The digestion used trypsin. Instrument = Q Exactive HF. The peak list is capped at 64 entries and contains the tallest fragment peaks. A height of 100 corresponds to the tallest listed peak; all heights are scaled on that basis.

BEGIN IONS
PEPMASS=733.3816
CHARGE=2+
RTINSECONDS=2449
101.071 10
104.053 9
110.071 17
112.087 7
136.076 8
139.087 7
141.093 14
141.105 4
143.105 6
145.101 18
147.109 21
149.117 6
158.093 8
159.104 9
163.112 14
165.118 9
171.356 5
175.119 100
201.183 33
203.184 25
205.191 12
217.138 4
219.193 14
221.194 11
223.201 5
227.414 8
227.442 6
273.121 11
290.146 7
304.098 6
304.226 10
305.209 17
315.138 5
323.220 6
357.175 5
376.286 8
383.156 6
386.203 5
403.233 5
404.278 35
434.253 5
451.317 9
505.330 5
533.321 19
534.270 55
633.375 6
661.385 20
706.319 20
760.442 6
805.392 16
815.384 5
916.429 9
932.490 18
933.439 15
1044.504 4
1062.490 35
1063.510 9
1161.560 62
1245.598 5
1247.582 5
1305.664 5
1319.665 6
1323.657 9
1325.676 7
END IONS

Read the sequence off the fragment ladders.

Taking the precursor at m/z 733.3816 with its charge of 2+, we get a neutral mass of 1464.749 Da.

y series, reading in from the C-terminus, initial value water plus a proton (19.018):
y1 175.119: +156.101 = R
y2 290.146: +115.027 = D
y3 403.233: +113.087 = L/I
y4 534.270: +131.037 = M
y6 706.319: +172.049 = perhaps D + G (order unknown)
y7 805.392: +99.073 = V
y8 933.439: +128.047 = Q
y9 1062.490: +129.051 = E
The gap from the last y ion to the whole peptide (MH+) is 403.27, which corresponds to V with the terminal +304.21

The b ions, taken from the N-terminus, build up from a proton (1.007):
b1 404.278: +403.271 = V with the terminal +304.21
b2 533.321: +129.043 = E
b3 661.385: +128.064 = Q
b4 760.442: +99.057 = V
b6 932.490: +172.048 = perhaps D + G (order unknown)

From these steps alone: [+304.2054]-VEQV(172.048 Da)MLDR. L stands for leucine or isoleucine, which have the same mass.

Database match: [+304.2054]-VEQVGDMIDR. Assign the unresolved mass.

172.048 Da is GD, whose residues add up to 172.048.
Whole peptide: calculated 1464.755 Da, measured 1464.749.

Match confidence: 99%
Fragment assignments: 175.12 -> y1+, 290.15 -> y2+, 403.23 -> y3+, 534.27 -> y4+, 706.32 -> y6+, 805.39 -> y7+, 933.44 -> y8+, 1062.49 -> y9+, 404.28 -> b1+, 533.32 -> b2+, 661.39 -> b3+, 760.44 -> b4+, 932.49 -> b6+, 158.09 -> y1-NH3+, 273.12 -> y2-NH3+, 386.20 -> y3-NH3+, 916.43 -> y8-NH3+, 376.29 -> a1+, 505.33 -> a2+, 633.38 -> a3+, 304.10 -> int. GDM, 357.18 -> int. EQV, 101.07 -> imm Q, 104.05 -> imm M, 112.09 -> imm R-NH3